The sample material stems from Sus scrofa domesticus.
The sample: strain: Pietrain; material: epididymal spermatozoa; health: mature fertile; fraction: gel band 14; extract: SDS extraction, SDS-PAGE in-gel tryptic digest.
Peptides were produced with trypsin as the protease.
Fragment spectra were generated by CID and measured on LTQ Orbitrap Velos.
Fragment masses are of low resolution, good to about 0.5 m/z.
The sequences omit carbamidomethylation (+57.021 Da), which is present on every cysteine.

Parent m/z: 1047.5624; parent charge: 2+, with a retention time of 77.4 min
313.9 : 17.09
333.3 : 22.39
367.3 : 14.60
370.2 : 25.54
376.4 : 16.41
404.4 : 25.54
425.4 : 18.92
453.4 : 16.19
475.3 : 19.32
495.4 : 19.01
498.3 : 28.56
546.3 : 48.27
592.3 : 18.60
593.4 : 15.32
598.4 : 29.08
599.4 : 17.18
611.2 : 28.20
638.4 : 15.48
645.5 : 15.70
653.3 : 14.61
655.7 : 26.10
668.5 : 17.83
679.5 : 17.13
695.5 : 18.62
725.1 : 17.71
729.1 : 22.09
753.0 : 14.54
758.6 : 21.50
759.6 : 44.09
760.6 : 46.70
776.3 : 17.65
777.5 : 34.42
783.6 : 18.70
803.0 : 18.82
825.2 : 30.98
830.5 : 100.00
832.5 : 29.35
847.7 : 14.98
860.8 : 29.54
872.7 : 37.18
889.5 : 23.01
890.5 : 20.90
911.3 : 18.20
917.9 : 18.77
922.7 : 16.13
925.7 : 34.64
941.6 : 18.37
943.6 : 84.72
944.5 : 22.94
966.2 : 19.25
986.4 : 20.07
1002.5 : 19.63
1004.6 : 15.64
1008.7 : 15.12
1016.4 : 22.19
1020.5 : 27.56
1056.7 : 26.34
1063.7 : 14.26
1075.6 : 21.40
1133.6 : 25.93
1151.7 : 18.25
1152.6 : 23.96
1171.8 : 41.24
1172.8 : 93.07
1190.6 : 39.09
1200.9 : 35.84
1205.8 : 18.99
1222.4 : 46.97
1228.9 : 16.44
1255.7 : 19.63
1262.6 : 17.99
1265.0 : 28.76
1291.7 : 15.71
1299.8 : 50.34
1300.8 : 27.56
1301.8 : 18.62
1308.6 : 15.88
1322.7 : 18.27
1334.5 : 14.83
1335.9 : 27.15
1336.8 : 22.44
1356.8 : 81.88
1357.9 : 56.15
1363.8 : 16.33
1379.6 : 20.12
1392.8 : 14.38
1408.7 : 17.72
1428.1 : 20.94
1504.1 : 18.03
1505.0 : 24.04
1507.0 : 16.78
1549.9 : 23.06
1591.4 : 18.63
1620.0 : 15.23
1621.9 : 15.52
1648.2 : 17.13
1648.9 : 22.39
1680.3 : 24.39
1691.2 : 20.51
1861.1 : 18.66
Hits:
* IFDAGSFGKDLLAGGVAAAVSK (firm)
Modifications: none; Molecular formula: C95H152N24O29; Precursor mass error: -2.6 ppm; Share of listed intensity explained: 36%; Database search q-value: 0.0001; Residues the ladder does not order: I1-D3, G5-S6, S21-K22
Annotated peaks: {"y3": 333.3, "b3": 376.4, "y4": 404.4, "y5": 475.3, "y6": 546.3, "y7": 645.5, "y9": 759.6, "b8-H2O": 777.5, "y10": 830.5, "y11": 943.6, "y11 isotope": 944.5, "b10-H2O": 1020.5, "y12": 1056.7, "b11-H2O": 1133.6, "b11": 1151.7, "y13": 1171.8, "y14": 1299.8, "y14 isotope": 1300.8, "b13": 1335.9, "b13 isotope": 1336.8, "y15": 1356.8, "y15 isotope": 1357.9, "b14": 1392.8, "y16": 1504.1, "b17": 1620.0, "y18": 1648.2, "b20": 1861.1}